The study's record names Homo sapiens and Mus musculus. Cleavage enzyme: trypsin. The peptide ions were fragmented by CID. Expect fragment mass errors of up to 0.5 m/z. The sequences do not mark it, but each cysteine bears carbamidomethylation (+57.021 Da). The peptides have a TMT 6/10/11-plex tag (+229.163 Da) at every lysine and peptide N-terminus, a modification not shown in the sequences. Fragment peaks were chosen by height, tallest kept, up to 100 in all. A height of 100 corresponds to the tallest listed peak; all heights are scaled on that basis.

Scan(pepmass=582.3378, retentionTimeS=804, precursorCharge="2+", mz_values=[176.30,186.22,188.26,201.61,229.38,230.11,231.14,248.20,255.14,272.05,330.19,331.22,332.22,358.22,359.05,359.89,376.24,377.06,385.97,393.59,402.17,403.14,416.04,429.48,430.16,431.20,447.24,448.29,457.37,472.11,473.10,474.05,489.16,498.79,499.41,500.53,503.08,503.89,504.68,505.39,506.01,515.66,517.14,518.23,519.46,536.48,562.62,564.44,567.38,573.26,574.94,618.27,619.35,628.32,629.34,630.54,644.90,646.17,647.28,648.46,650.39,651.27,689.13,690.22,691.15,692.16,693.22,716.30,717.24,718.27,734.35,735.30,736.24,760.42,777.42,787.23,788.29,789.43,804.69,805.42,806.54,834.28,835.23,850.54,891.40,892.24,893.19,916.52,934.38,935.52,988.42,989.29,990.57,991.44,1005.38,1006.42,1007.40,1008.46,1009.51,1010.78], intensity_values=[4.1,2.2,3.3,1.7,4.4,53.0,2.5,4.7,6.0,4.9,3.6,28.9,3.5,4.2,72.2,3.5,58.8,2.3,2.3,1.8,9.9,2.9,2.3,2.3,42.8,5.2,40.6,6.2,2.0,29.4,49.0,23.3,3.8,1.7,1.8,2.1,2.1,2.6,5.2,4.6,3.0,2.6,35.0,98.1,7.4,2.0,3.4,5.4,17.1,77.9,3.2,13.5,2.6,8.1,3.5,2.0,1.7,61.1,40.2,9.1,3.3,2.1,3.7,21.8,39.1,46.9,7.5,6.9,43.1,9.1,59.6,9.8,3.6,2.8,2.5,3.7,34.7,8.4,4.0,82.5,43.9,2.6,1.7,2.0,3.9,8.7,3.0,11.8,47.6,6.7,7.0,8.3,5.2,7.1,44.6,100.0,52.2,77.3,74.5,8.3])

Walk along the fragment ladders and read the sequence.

The precursor at m/z 582.3378, charge 2+, has a neutral mass of 1162.661 Da.

y series, read from the C-terminus, starting from water plus a proton (19.018):
y1 376.24: +357.22 = K(+229.16)
y2 447.24: +71.00 = A
y3 518.23: +70.99 = A
y4 647.28: +129.05 = E
y5 734.35: +87.07 = S
y6 805.42: +71.07 = A
The last y ion falls 358.25 short of MH+, which corresponds to E with the terminal +229.16

Start at 1.007 (a proton) and follow the b series from the N-terminus:
b1 359.05: +358.04 = E with the terminal +229.16
b2 430.16: +71.11 = A
b3 517.14: +86.98 = S
b4 646.17: +129.03 = E
b5 717.24: +71.07 = A
b6 788.29: +71.05 = A
From the last b ion up to MH+ less water: 357.37 = K(+229.16)

The peptide comes out as EASEAAK, calculated mass 1162.660 Da.

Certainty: 99%
Annotation: 518.23 = y3 | 805.42 = y6 | 573.26 = prec-H2O 2+ | 359.05 = b1 | 646.17 = b4 | 734.35 = y5 | 376.24 = y1 | 806.54 = y6 isotope | 717.24 = b5 | 430.16 = b2 | 447.24 = y2 | 647.28 = y4 | 517.14 = b3 | 788.29 = b6 | 331.22 = a1 | 618.27 = a4 | 402.17 = a2 | 735.30 = y5 isotope | 718.27 = b5 isotope | 648.46 = y4 isotope | 789.43 = b6 isotope | 628.32 = b4-H2O | 716.30 = y5-H2O | 448.29 = y2 isotope | 431.20 = b2 isotope | 358.22 = y1-H2O | 489.16 = a3 | 359.89 = b1 isotope | 377.06 = y1 isotope